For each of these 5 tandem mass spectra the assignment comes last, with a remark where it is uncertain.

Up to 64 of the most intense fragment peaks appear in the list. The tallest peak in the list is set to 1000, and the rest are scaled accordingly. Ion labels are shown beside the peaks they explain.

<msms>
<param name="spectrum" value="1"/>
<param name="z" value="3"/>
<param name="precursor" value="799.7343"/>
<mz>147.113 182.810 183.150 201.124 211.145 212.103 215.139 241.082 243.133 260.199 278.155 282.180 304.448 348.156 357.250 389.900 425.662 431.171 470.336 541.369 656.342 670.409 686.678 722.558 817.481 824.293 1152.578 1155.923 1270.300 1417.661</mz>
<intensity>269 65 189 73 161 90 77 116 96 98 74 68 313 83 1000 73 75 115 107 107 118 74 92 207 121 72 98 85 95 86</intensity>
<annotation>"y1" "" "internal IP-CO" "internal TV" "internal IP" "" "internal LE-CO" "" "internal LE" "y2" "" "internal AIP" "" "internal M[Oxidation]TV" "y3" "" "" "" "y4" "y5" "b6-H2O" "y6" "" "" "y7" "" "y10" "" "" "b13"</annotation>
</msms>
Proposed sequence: VNLM[Oxidation]TVEALEEGDYFEAIPLK
How sure: fairly confident
Modifications: oxidation on M4
Cleavages seen: 9 of 20
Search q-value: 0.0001
From protein: Calmin (CLMN, Q96JQ2)

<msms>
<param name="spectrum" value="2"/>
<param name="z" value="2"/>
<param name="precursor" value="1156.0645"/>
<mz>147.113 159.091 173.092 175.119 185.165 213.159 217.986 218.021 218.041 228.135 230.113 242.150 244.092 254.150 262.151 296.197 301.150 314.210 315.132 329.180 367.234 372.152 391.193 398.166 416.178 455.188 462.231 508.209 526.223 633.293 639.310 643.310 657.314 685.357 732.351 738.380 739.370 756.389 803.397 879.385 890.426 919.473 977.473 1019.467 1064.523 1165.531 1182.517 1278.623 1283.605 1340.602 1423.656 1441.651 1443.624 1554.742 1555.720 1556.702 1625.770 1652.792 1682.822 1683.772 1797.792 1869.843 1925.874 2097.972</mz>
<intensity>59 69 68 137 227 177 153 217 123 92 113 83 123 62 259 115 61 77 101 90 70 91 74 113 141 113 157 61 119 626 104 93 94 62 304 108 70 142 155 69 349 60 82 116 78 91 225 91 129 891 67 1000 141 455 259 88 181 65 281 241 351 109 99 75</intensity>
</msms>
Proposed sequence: unknown

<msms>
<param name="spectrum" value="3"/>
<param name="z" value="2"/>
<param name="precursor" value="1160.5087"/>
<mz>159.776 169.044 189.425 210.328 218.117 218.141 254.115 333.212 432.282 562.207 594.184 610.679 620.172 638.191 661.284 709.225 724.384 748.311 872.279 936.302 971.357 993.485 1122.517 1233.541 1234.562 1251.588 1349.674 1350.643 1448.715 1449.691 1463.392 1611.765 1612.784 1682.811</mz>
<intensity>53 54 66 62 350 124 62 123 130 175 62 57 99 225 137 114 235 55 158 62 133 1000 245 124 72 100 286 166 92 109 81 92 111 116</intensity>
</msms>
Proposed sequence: no peptide assigned

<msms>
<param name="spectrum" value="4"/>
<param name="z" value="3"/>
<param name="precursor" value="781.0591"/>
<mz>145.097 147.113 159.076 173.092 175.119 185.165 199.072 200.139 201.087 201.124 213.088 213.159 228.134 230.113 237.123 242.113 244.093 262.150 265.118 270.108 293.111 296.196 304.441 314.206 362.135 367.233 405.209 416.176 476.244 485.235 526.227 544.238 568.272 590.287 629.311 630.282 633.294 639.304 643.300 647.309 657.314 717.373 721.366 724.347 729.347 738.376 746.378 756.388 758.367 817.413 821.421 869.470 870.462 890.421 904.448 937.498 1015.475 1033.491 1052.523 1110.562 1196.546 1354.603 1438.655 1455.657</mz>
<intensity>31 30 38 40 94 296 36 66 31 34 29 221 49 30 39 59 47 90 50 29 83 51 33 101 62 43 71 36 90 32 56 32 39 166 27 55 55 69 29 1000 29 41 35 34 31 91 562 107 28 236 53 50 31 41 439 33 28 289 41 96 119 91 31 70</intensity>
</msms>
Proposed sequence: no confident match

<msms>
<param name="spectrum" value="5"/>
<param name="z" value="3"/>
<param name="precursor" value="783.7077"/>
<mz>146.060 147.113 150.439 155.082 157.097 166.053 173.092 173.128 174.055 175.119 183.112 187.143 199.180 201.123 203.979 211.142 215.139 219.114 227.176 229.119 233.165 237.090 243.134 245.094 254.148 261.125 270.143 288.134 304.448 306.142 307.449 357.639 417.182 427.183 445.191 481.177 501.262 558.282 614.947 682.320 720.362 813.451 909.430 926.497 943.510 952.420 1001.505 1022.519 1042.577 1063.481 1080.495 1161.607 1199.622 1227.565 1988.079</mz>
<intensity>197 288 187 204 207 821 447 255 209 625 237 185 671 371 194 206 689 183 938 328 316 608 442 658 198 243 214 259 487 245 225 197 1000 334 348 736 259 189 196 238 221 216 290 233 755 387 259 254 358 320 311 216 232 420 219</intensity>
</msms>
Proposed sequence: unidentified

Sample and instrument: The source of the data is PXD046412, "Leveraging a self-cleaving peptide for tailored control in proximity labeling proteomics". Sample species: Homo sapiens. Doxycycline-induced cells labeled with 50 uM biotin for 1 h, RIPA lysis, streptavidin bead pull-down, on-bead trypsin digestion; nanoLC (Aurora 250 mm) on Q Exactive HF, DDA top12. The proteins were cleaved with trypsin. Acquisition instrument: Q Exactive HF. Processing: isotope clusters collapsed and converted to charge 1; other peaks left as measured.